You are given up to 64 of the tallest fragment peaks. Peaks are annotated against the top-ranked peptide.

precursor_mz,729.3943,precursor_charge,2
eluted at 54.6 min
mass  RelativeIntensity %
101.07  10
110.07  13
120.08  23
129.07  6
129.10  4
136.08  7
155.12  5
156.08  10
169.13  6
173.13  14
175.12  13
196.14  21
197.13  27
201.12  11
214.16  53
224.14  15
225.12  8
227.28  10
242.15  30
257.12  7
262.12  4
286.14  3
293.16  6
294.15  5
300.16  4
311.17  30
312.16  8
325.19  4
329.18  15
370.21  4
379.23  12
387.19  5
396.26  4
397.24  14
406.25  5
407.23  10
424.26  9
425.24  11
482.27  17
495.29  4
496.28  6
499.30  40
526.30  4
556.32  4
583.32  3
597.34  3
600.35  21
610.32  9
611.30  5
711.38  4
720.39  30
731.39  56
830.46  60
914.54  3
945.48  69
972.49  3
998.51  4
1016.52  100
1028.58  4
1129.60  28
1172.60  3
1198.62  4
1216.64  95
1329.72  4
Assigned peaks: {"175.12": "y1", "499.30": "y5", "600.35": "y6", "731.39": "y7", "830.46": "y8", "945.48": "y9", "1016.52": "y10", "1129.60": "y11", "1216.64": "y12", "1329.72": "y13", "242.15": "b2", "329.18": "b3", "482.27": "y5-NH3", "583.32": "y6-NH3", "998.51": "y10-H2O", "1198.62": "y12-H2O", "224.14": "b2-H2O", "225.12": "b2-NH3", "311.17": "b3-H2O", "312.16": "b3-NH3", "424.26": "b4-H2O", "425.24": "b4-NH3", "495.29": "b5-H2O", "496.28": "b5-NH3", "610.32": "b6-H2O", "611.30": "b6-NH3", "101.07": "a1", "214.16": "a2", "720.39": "parent-H2O²⁺", "173.13": "int LS-CO", "201.12": "int LS", "286.14": "int ADV", "300.16": "int IAD", "325.19": "int PGGI", "387.19": "int SIAD"}
Match: QLSIADVMTPGGIR, probability 0.99
Formula: C62H108N18O20S
Calculated mass: 1456.7708 Da
Precursor mass error: +2.2 ppm
Share of listed intensity explained: 78%
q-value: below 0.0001
Measured neutral mass: 1456.774 Da

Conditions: Proteins were digested with trypsin. Fragment ions were generated by HCD.